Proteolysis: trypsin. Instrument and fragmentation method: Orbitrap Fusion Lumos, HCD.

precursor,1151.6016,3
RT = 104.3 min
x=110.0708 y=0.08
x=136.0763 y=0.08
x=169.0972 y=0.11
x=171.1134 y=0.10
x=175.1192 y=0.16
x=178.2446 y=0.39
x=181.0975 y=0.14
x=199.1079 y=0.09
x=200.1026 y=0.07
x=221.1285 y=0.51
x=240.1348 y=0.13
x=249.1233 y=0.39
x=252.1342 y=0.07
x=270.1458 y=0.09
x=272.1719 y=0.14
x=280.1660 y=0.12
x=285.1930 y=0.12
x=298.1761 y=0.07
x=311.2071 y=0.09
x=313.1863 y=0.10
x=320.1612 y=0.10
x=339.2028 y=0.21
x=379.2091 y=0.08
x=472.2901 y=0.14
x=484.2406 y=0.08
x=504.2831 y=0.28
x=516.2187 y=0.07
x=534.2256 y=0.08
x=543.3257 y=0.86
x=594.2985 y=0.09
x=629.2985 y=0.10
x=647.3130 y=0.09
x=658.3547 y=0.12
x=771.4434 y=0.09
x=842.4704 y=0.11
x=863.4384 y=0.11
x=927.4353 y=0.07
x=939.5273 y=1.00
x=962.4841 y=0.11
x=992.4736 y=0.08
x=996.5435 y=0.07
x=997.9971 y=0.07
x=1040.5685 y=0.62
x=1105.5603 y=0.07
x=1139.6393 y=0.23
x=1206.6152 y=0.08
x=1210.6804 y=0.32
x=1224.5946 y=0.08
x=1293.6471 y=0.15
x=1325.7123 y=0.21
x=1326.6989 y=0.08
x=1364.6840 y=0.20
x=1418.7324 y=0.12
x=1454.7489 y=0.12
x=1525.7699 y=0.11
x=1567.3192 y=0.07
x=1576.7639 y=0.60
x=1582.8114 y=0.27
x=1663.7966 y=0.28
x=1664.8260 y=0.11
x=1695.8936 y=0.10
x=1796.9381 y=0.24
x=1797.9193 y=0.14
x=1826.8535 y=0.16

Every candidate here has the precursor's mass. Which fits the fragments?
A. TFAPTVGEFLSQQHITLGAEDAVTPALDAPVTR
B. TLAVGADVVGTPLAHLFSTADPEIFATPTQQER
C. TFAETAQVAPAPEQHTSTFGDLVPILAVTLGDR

Choice A (TFAPTVGEFLSQQHITLGAEDAVTPALDAPVTR). Counting the matched b and y ions gives 20 for A, 1 for B and 4 for C.

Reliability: confident
What each peak is: 110.0708 [imm(H)], 169.0972 [internal AP], 171.1134 [internal LG], 175.1192 [y(1)], 181.0975 [internal PT-H2O], 199.1079 [internal PT], 221.1285 [a(2)], 249.1233 [b(2)], 252.1342 [internal APT-H2O], 270.1458 [internal APT], 280.1660 [internal PTV-H2O], 298.1761 [internal PTV], 320.1612 [b(3)], 379.2091 [internal QHI], 472.2901 [y(4)], 484.2406 [internal PTVGE], 543.3257 [y(5)], 658.3547 [y(6)], 771.4434 [y(7)], 842.4704 [y(8)], 939.5273 [y(9)], 1040.5685 [y(10)], 1139.6393 [y(11)], 1210.6804 [y(12)], 1325.7123 [y(13)], 1418.7324 [y(27)(2+)], 1454.7489 [y(14)], 1525.7699 [y(15)], 1567.3192 [y(30)(2+)], 1582.8114 [y(16)], 1695.8936 [y(17)], 1796.9381 [y(18)]